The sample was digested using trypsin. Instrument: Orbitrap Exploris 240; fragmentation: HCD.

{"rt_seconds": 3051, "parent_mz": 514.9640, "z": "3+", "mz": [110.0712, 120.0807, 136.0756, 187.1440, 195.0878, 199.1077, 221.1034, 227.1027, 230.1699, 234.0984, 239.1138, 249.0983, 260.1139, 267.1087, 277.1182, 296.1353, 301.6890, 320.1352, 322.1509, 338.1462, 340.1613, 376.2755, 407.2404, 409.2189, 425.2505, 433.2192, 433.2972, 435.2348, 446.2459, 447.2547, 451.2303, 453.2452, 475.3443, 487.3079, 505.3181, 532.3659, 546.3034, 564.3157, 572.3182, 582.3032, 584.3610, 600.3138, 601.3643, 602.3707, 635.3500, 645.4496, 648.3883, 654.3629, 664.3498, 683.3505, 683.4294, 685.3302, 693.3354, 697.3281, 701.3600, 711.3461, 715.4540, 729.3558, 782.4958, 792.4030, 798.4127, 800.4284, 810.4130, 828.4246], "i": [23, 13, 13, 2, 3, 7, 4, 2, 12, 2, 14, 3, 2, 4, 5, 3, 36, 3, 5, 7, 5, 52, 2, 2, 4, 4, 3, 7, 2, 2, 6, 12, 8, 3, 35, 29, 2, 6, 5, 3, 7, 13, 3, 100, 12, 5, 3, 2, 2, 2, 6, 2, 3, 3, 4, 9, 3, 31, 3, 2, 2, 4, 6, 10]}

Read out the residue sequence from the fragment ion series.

Precursor at m/z 514.9640 and 3+, hence neutral mass 1541.870 Da.

Reading from the C-terminal end, the y series starts at water plus a proton (19.018):
y1 376.2755: +357.2577 = K(+229.16)
y2 505.3181: +129.0426 = E
y3 602.3707: +97.0526 = P
y4 715.4540: +113.0833 = L/I
The gap from the last y ion to the whole peptide (MH+) is 827.42, which corresponds to unidentified residues

b ladder as read from the N-terminus, with a proton (1.007) as the base:
b2 239.1138: +238.1065 = tentatively H + T, order unknown
b3 340.1613: +101.0475 = T
b4 453.2452: +113.0839 = L/I
b5 600.3138: +147.0686 = F
b6 729.3558: +129.0420 = E
b7 828.4246: +99.0688 = V

Combined: <gap 238.1065>TLFEVLPEK[TMT6plex]. These steps give only the mass of each gap. I and L are not distinguished.

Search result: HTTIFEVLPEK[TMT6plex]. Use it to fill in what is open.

238.1065 = HT (calculated 238.107)
Peptide mass: 1541.866 Da (calculated).

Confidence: 0.99
Peak annotations: 376.2755 (y_1), 505.3181 (y_2), 602.3707 (y_3), 301.6890 (y_3 2+), 715.4540 (y_4), 239.1138 (b_2), 340.1613 (b_3), 453.2452 (b_4), 600.3138 (b_5), 729.3558 (b_6), 828.4246 (b_7), 487.3079 (y_2-H2O), 584.3610 (y_3-H2O), 221.1034 (b_2-H2O), 322.1509 (b_3-H2O), 435.2348 (b_4-H2O), 582.3032 (b_5-H2O), 711.3461 (b_6-H2O), 810.4130 (b_7-H2O), 425.2505 (a_4), 572.3182 (a_5), 701.3600 (a_6), 800.4284 (a_7), 199.1077 (internal PE-CO), 227.1027 (internal PE), 277.1182 (internal FE), 110.0712 (imm(H)), 120.0807 (imm(F)), 230.1699 (whole tag)